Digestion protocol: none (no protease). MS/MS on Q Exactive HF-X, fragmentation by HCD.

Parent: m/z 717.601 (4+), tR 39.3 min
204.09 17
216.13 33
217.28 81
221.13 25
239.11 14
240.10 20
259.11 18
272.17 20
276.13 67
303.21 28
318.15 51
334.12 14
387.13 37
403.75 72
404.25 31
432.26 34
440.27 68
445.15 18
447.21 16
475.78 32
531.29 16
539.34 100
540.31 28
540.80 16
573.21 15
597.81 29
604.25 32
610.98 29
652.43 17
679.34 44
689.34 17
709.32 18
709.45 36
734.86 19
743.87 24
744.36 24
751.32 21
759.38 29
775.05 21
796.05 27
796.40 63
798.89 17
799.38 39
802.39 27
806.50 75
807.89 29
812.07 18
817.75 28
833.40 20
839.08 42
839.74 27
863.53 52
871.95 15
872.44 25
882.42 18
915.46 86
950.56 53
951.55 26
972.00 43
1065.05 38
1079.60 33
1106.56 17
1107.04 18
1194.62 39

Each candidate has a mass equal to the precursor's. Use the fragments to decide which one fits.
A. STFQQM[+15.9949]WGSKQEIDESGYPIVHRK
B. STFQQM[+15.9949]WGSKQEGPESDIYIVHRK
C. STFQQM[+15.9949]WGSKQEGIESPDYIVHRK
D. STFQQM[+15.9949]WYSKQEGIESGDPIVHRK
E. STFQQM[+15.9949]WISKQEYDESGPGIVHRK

STFQQM[+15.9949]WISKQEYDESGPGIVHRK, choice E. Matches (b and y ions) = 7 for A, 7 for B, 7 for C, 7 for D and 23 for E.

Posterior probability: 99%
Labelled peaks:
y4	539.34
y16²⁺	915.46
y7	806.50
y7²⁺	403.75
y3	440.27
int. FQ	276.13
y9	950.56
y8	863.53
b3-H2O	318.15
y12²⁺	679.34
y17²⁺	972.00
y14-NH3²⁺	799.38
y11	1194.62
y18²⁺	1065.05
y6	709.45
y8²⁺	432.26
y10	1079.60
int. SK	216.13
y9²⁺	475.78
y19³⁺	759.38
y14²⁺	807.89
y11²⁺	597.81
y10²⁺	540.31
y2	303.21
y13²⁺ M+1	744.36
y13²⁺	743.87
y13-H2O²⁺	734.86
y14-H2O²⁺	798.89
y5	652.43
int. M[+15.9949]WI	447.21
y10-H2O²⁺	531.29
y15²⁺	871.95
int. M[+15.9949]W	334.12